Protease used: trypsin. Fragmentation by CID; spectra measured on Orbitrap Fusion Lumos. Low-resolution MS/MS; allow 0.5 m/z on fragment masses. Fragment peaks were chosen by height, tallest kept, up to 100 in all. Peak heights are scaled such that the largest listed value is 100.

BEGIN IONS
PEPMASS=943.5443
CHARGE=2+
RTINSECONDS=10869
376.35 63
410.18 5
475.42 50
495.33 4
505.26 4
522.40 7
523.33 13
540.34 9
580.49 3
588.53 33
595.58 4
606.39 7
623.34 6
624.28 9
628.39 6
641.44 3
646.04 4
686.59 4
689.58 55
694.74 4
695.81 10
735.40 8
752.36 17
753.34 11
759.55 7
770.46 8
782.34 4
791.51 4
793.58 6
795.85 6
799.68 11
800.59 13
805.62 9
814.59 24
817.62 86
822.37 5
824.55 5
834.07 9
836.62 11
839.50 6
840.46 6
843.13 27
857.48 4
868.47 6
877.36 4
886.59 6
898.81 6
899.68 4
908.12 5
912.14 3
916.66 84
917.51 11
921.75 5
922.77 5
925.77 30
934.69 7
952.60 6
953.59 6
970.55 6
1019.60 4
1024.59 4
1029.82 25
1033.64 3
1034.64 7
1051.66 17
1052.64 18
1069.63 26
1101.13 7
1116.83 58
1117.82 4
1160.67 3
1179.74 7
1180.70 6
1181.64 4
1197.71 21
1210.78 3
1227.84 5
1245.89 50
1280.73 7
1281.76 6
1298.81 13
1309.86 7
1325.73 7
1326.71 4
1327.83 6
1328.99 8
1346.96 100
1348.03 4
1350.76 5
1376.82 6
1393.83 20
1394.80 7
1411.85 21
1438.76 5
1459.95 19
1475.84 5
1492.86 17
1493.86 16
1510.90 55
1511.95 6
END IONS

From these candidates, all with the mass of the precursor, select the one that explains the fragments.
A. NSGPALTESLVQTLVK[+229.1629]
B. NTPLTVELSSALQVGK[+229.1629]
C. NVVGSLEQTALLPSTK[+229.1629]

Option A.

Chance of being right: 0.99
Peak annotations: y1+ 376.35, y2+ 475.42, y3+ 588.53, y4+ 689.58, y5+ 817.62, y6+ 916.66, y7+ 1029.82, y8+ 1116.83, y9+ 1245.89, y10+ 1346.96, y11+ 1459.95, y13++ 814.59, y14++ 843.13, y15++ 886.59, b6+ 540.34, b7+ 641.44, b8+ 770.46, b9+ 857.48, b10+ 970.55, b11+ 1069.63, b12+ 1197.71, b13+ 1298.81, b14+ 1411.85, b15+ 1510.90, y5-H2O+ 799.68, y5-NH3+ 800.59, y9-H2O+ 1227.84, y10-H2O+ 1328.99, y13-H2O++ 805.62, y14-H2O++ 834.07, b5-NH3+ 410.18, b6-H2O+ 522.40, b6-NH3+ 523.33, b7-NH3+ 624.28, b8-H2O+ 752.36, b9-H2O+ 839.50, b9-NH3+ 840.46, b10-H2O+ 952.60, b10-NH3+ 953.59, b11-H2O+ 1051.66, b11-NH3+ 1052.64, b12-H2O+ 1179.74, b13-H2O+ 1280.73, b14-H2O+ 1393.83, b15-H2O+ 1492.86, y6+ 13C 917.51, y8+ 13C 1117.82, y10+ 13C 1348.03, b15+ 13C 1511.95